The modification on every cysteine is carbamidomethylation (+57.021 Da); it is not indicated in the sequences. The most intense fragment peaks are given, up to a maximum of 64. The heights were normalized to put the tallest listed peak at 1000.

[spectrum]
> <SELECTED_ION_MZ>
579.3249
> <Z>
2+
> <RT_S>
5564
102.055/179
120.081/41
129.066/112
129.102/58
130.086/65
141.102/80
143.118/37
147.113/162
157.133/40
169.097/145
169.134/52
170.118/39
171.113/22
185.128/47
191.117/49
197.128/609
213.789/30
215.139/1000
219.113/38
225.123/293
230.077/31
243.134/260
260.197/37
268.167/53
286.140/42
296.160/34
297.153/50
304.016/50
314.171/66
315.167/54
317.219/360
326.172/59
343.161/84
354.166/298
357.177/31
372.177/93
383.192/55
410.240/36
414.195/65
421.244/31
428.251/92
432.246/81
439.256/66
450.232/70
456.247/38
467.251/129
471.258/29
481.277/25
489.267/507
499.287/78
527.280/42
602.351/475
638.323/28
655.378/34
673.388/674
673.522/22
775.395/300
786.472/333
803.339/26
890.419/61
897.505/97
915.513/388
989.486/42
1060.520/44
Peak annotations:
m/z 215.139: a2
m/z 673.388: y7
m/z 489.267: y5
m/z 602.351: y6
m/z 915.513: y9
m/z 317.219: y3
m/z 786.472: y8
m/z 354.166: b3-H2O
m/z 225.123: b2-H2O
m/z 243.134: b2
m/z 102.055: a1
m/z 147.113: y1
m/z 467.251: b4-H2O
m/z 897.505: y9-H2O
m/z 372.177: b3
m/z 343.161: int(LGDG)
m/z 432.246: y4
m/z 314.171: int(ELA)
m/z 130.086: y1-NH3
m/z 129.102: y1-H2O
m/z 185.128: int(LA)
m/z 286.140: int(LGD)
m/z 157.133: int(LA-CO)
m/z 143.118: int(LG-CO)
m/z 260.197: y2
m/z 655.378: y7-H2O
m/z 296.160: int(ELA-H2O)
m/z 230.077: int(GDG)
m/z 357.177: int(ALGD)
m/z 471.258: y5-H2O
m/z 171.113: int(LG)
Leading candidate: EIELALGDGIK - secure
Modifications: none | Formula: C51H88N12O18 | Precursor mass error: +1.1 ppm | Taxon: Helicobacter cinaedi

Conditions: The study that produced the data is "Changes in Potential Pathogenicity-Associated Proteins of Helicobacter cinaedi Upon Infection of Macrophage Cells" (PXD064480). The sample was taken from Helicobacter cinaedi CCUG 18818 = ATCC BAA-847. Proteome of Helicobacter cinaedi strain BAA-847 was profiled under standard culture conditions and after 24 h infection of M1-type macrophages derived from donor blood, to find proteins linked to pathogenicity and foam cell formation. The protease here was trypsin. Data were collected on Q Exactive HF.